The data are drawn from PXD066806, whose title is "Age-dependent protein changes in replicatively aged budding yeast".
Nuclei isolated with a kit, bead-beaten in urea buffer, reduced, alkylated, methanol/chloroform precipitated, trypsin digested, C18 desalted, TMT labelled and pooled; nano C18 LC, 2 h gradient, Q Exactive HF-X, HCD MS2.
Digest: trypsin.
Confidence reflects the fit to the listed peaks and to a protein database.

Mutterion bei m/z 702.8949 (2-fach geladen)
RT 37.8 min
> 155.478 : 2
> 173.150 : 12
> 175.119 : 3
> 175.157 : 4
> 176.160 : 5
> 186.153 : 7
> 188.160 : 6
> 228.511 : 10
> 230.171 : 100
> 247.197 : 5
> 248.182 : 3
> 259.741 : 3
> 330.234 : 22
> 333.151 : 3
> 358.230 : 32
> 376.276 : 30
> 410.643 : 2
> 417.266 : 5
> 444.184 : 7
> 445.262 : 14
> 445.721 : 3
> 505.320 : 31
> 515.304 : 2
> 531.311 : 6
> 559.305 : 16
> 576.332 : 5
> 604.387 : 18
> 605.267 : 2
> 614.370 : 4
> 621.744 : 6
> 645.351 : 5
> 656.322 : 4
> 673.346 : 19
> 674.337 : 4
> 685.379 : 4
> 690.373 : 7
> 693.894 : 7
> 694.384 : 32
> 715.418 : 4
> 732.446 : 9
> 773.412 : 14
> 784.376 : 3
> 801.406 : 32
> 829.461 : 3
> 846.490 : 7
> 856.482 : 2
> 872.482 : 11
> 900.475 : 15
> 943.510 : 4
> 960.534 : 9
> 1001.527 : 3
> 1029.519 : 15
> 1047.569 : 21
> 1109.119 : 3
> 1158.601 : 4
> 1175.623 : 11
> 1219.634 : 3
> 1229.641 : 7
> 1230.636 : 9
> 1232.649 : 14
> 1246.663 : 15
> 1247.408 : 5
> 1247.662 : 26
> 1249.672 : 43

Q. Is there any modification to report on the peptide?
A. Yes, record a TMT 6/10/11-plex tag on the N-terminus and a TMT 6/10/11-plex tag on K8.

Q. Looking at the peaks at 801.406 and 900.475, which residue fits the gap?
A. The gap comes to 99.069. The residue that fits is valine (V), residue mass 99.068.

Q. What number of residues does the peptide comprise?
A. Number of residues: 8.

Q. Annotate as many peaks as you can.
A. 376.276 -> y1; 505.320 -> y2; 604.387 -> y3; 732.446 -> y4; 846.490 -> y5; 960.534 -> y6; 1047.569 -> y7; 358.230 -> b1; 445.262 -> b2; 559.305 -> b3; 673.346 -> b4; 801.406 -> b5; 900.475 -> b6; 1029.519 -> b7; 715.418 -> y4-NH3; 829.461 -> y5-NH3; 943.510 -> y6-NH3; 656.322 -> b4-NH3; 784.376 -> b5-NH3; 330.234 -> a1; 417.266 -> a2; 531.311 -> a3; 645.351 -> a4; 773.412 -> a5; 872.482 -> a6; 1001.527 -> a7; 693.894 -> precursor-H2O++; 694.384 -> precursor-NH3++; 444.184 -> internal-SNNQ; 230.171 -> tag ion

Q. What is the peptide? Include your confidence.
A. [TMT6plex]-QSNNQVEK[TMT6plex] [0.99]

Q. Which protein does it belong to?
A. Protein transport protein SSS1 (SSS1, P35179), residues 13 to 20.